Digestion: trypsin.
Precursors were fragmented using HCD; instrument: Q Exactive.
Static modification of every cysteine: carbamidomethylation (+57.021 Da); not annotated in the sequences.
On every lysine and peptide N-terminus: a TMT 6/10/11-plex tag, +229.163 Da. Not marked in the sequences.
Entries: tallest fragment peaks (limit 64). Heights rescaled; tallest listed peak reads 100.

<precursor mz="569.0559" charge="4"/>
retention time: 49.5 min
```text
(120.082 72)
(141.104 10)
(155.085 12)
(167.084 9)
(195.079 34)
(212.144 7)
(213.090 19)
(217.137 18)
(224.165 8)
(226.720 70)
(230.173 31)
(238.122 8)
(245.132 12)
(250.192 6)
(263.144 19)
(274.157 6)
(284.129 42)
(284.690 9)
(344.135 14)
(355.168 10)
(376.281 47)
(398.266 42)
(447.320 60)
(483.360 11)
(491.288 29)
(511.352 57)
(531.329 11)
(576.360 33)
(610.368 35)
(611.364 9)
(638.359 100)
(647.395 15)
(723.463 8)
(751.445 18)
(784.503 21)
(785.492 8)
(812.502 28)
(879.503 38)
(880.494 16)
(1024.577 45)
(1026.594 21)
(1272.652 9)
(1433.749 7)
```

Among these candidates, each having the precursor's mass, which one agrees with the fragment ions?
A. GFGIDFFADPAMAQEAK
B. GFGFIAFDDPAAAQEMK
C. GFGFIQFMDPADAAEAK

C, that is, GFGFIQFMDPADAAEAK. Ion matches (b and y): 5 for A, 4 for B and 10 for C.

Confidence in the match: 0.99
Annotated peaks:
imm(F) 120.082
DP internal 213.090
y_2^2 224.165
cleaved tag 230.173
DPA internal 284.129
MDP internal 344.135
PADA internal 355.168
y_1 376.281
y_2 447.320
b_3 491.288
y_3 576.360
a_4 610.368
a_4+i 611.364
b_4 638.359
y_4 647.395
b_5 751.445
b_6 879.503
b_6+i 880.494
b_9 1272.652